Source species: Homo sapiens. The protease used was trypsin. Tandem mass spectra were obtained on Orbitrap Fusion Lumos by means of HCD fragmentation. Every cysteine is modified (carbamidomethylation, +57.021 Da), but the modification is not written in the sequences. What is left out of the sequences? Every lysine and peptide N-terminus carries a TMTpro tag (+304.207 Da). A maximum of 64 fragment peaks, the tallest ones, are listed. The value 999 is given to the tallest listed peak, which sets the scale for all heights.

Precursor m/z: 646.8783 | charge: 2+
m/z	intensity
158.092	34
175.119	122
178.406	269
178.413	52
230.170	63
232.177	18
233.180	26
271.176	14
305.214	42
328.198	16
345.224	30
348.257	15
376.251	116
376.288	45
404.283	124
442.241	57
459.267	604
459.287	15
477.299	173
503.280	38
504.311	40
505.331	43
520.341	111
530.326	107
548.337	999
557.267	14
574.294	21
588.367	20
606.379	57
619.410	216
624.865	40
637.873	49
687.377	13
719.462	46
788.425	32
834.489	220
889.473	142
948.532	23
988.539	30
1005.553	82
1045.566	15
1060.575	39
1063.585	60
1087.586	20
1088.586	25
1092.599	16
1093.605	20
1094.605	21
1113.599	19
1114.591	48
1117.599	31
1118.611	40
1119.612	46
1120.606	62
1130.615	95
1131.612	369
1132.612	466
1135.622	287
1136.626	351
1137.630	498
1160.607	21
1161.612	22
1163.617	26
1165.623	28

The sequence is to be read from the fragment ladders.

For the precursor at m/z 646.8783 in charge state 2+, the neutral mass is 1291.742 Da.

From a start of water plus a proton (19.018), the y ions read from the C-terminal end:
y1 175.119: +156.101 = R
y3 345.224: +170.105 = possibly A + V, or G + L/I
y4 459.267: +114.043 = N
y5 574.294: +115.027 = D
y6 687.377: +113.083 = L/I
y7 788.425: +101.048 = T
y8 889.473: +101.048 = T
Delta mass, final y ion to intact peptide (MH+): 403.28 = V with the terminal +304.21

In the b series, reading runs from the N-terminus and begins at a proton (1.007):
b1 404.283: +403.276 = V with the terminal +304.21
b2 505.331: +101.048 = T
b3 606.379: +101.048 = T
b4 719.462: +113.083 = L/I
b5 834.489: +115.027 = D
b6 948.532: +114.043 = N
b7 1005.553: +57.021 = G
From the last b ion up to MH+ less water: 269.19 = possibly L/I + R

Between the cleavages of b 1005.553 and y 175.119, by the precursor mass: 113.08 = L/I

VTTLDNGLR is the matched peptide, and its calculated mass is 1291.742 Da. The masses do not tell L from I, so that choice is not read from the ladders.

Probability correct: 99%
Fragment assignments:
158.09: y1-NH3
175.12: y1
271.18: y2-NH3
305.21: cleaved tag
328.20: y3-NH3
345.22: y3
376.29: a1
404.28: b1
442.24: y4-NH3
459.27: y4
505.33: b2
557.27: y5-NH3
574.29: y5
588.37: b3-H2O
606.38: b3
637.87: precursor-H2O++
687.38: y6
719.46: b4
788.43: y7
834.49: b5
889.47: y8
948.53: b6
1005.55: b7